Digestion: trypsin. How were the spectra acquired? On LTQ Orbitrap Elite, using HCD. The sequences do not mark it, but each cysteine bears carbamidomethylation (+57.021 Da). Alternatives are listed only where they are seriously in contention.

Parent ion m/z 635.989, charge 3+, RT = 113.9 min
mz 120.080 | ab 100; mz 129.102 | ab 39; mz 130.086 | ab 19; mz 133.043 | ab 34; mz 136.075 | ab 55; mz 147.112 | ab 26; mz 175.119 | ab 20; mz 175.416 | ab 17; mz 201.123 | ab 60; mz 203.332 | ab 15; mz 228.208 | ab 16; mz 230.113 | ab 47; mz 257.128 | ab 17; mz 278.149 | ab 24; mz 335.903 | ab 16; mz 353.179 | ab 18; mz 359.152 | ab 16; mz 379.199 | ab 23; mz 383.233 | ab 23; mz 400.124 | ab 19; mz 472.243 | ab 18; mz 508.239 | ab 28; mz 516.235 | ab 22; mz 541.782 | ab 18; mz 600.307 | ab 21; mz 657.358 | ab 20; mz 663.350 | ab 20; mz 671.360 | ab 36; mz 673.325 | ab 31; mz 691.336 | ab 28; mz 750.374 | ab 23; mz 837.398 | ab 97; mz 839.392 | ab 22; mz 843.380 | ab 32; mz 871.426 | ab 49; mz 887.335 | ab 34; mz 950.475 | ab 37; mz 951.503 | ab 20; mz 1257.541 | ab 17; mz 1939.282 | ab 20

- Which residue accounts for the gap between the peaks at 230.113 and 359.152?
  The step is 129.039; glutamate (E) has residue mass 129.043 and matches it.

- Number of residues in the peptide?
  A total of 16 residues.

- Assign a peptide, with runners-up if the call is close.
  TQEIQENLLSLEETMK
Confidence in the match: 0.99

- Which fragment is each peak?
  129.102,y1-H2O
130.086,y1-NH3
147.112,y1
230.113,b2
278.149,y2
359.152,b3
379.199,y3
472.243,b4
508.239,y4
600.307,b5
750.374,y6
837.398,y7
843.380,b7
950.475,y8

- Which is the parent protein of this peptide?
  Rho guanine nucleotide exchange factor 1 (ARHGEF1, Q92888), residues 867 to 882.